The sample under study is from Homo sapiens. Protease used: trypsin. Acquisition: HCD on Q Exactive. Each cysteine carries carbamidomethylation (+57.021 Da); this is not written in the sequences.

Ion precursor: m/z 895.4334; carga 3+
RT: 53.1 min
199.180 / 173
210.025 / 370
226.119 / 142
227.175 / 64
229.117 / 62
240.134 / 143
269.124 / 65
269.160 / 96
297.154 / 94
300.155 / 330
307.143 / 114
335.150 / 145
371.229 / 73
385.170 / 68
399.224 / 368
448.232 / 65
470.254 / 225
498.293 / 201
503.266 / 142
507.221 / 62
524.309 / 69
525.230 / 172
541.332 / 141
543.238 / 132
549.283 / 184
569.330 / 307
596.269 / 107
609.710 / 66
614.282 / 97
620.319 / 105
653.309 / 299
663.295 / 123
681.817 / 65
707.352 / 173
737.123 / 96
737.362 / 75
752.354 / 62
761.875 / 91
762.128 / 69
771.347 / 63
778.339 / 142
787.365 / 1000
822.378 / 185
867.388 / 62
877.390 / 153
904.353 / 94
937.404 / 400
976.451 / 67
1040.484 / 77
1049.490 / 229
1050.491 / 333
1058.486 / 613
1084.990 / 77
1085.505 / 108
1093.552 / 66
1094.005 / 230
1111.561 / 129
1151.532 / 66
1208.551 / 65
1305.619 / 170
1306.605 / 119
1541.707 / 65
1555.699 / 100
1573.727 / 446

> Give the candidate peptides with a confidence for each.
{"GLEVVAPEGTSAPGGGPGTLDDSATICR": 0.99}

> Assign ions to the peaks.
int(APG) (226.119); int(EV) (229.117); int(PGGG) (269.124); b3 (300.155); y2 (335.150); a4 (371.229); int(PEGT) (385.170); b4 (399.224); y3 (448.232); b5 (498.293); a6 (541.332); int(PEGTSA) (543.238); y4 (549.283); b6 (569.330); y11-NH3++ (596.269); y5 (620.319); y12++ (653.309); y13++ (681.817); y6 (707.352); y16++ (787.365); y7 (822.378); y8 (937.404); y9 (1050.491); y22++ (1058.486); y23-H2O++ (1084.990); b12-H2O (1093.552); y23++ (1094.005); b12 (1111.561); y10 (1151.532); y11 (1208.551); y12 (1305.619); y16 (1573.727)

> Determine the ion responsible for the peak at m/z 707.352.
The peak at m/z 707.352 belongs to y6, i.e. the last 6 residues (SATICR), charge 1+.

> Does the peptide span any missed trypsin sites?
Zero missed sites.